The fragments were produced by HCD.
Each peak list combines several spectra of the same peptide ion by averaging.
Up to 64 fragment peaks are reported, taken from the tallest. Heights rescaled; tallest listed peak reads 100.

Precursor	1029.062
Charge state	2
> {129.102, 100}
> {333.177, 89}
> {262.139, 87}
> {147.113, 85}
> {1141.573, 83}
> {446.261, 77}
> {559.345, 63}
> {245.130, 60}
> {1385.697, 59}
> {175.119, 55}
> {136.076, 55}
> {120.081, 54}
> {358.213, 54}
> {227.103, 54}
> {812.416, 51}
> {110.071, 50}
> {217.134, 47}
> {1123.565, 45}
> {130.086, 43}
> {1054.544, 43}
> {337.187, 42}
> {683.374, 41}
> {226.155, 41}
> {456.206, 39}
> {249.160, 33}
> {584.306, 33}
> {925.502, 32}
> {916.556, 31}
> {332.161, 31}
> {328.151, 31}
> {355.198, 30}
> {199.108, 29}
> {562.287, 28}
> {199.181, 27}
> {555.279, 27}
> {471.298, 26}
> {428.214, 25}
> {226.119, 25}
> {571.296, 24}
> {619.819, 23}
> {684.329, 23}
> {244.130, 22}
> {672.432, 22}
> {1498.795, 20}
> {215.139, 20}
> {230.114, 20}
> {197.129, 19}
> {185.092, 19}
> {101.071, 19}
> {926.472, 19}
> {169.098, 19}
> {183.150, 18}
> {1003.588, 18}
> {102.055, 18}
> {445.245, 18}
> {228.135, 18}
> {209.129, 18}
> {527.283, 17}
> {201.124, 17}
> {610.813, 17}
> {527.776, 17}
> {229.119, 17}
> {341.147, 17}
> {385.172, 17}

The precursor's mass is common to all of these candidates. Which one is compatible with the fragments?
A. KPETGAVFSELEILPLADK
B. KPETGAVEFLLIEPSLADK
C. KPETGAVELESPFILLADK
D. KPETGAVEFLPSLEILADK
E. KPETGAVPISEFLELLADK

Answer C: KPETGAVELESPFILLADK. b and y ions matched to peaks: 8 for A, 9 for B, 21 for C, 11 for D and 11 for E.

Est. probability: 98%
Matched peaks: 147.113 (y1) | 262.139 (y2) | 333.177 (y3) | 446.261 (y4) | 559.345 (y5) | 672.432 (y6) | 916.556 (y8) | 1003.588 (y9) | 226.155 (b2) | 355.198 (b3) | 584.306 (b6) | 683.374 (b7) | 812.416 (b8) | 925.502 (b9) | 1054.544 (b10) | 527.776 (b10^2+) | 1141.573 (b11) | 571.296 (b11^2+) | 619.819 (b12^2+) | 1385.697 (b13) | 1498.795 (b14) | 129.102 (y1-18) | 130.086 (y1-17) | 244.130 (y2-18) | 209.129 (b2-17) | 337.187 (b3-18) | 1123.565 (b11-18) | 562.287 (b11-18^2+) | 610.813 (b12-18^2+) | 185.092 (int(SP)) | 199.108 (int(PE-28)) | 201.124 (int(VE-28)) | 217.134 (int(PF-28)) | 227.103 (int(PE)) | 228.135 (int(GAV)) | 229.119 (int(VE)) | 230.114 (int(TGA)) | 245.130 (int(PF)) | 328.151 (int(PET)) | 332.161 (int(SPF)) | 358.213 (int(PFI)) | 385.172 (int(PETG)) | 445.245 (int(SPFI)) | 456.206 (int(PETGA)) | 471.298 (int(PFIL)) | 555.279 (int(PETGAV)) | 102.055 (immonium E) | 120.081 (immonium F)